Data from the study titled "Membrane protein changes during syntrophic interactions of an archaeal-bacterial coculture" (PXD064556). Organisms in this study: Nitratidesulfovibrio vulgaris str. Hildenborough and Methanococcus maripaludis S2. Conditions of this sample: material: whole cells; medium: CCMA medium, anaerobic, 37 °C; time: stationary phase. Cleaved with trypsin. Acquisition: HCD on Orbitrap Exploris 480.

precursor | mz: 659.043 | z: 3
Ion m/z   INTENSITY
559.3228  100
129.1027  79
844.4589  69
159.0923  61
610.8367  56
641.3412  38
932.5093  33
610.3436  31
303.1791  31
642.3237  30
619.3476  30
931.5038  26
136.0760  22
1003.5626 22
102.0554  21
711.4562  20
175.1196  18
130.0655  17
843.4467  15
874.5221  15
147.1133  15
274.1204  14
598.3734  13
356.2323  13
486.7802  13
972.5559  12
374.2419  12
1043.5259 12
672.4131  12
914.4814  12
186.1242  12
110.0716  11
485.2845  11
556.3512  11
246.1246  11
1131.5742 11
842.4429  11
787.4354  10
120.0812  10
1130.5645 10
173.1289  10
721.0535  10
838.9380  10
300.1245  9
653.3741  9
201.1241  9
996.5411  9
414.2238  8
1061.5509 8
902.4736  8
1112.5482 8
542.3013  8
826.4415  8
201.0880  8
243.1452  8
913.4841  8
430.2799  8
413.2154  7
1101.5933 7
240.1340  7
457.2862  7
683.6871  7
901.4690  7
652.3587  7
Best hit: LRSQLLYEKGDLEAALR
Reliability: 99%
Monoisotopic mass: 1974.0898 Da; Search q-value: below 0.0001; From protein: TPR domain protein (DVU_1583, Q72BQ1); Location: 352-368; Protein's organism: Nitratidesulfovibrio vulgaris; Measured neutral mass: 1974.107 Da; Residues whose order the peaks leave open: R2-Q4, A14-L16
Annotated peaks: imm. E = 102.06, imm. Y = 136.08, y(1) = 175.12, b(4)++ = 243.15, b(6)++ = 356.23, y(8)-NH3++ = 414.22, y(4) = 430.28, b(4) = 485.28, y(9)++ = 486.78, y(5)-NH3 = 542.30, y(5) = 559.32, b(5) = 598.37, b(11)++ = 652.36, precursor-NH3+++ = 653.37, y(6) = 672.41, b(6) = 711.46, y(7) = 787.44, y(8)-H2O = 826.44, y(8) = 844.46, b(7) = 874.52, y(16)++ = 931.50, y(9) = 972.56, b(8) = 1003.56, y(10) = 1101.59
Likely co-fragmented peptide: GGKITVNGDAESWVGQNLK, 3+, precursor 658.35. Ions: y(1) = 147.11, y(3) = 374.24, b(6) = 556.35, b(9) = 842.44, b(10) = 913.48